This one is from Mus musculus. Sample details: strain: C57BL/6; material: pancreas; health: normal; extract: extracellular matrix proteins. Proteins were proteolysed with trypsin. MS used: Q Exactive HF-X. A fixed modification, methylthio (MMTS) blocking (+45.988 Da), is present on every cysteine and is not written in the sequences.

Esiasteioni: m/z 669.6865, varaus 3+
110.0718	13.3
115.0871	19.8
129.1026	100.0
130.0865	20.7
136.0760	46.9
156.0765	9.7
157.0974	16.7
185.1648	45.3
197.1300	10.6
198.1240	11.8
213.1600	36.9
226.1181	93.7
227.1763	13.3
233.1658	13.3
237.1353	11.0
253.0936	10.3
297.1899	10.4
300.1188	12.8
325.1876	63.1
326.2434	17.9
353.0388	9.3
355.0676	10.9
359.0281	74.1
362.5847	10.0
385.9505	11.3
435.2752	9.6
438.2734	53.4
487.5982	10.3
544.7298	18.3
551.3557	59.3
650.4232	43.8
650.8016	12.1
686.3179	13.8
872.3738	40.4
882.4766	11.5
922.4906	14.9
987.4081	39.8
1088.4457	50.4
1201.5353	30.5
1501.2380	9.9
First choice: GVPQVLIVITDGESHDAEK
Reliability: probable
Other possibilities: none
Modified residues: none
Error: +2.8 ppm
Matched intensity: 53%
Protein match: Collagen alpha-6(VI) chain (Col6a6, Q8C6K9)
Residues: 909-927
Observed mass: 2006.038 Da
Order taken from the database: G1-V2, P3-I7, G12-E13, S14-K19
Labelled peaks:
a2+: 129.10
int VPQ: 325.19
int PQVLI: 551.36
int PQVL: 438.27
y10+: 1088.45
int PQVLIV: 650.42
y8+: 872.37
y9+: 987.41
y11+: 1201.54
y1-NH3+: 130.09
y10++: 544.73
int VLI: 326.24
b2+: 157.10
y6+: 686.32
H immonium: 110.07
y12++: 650.80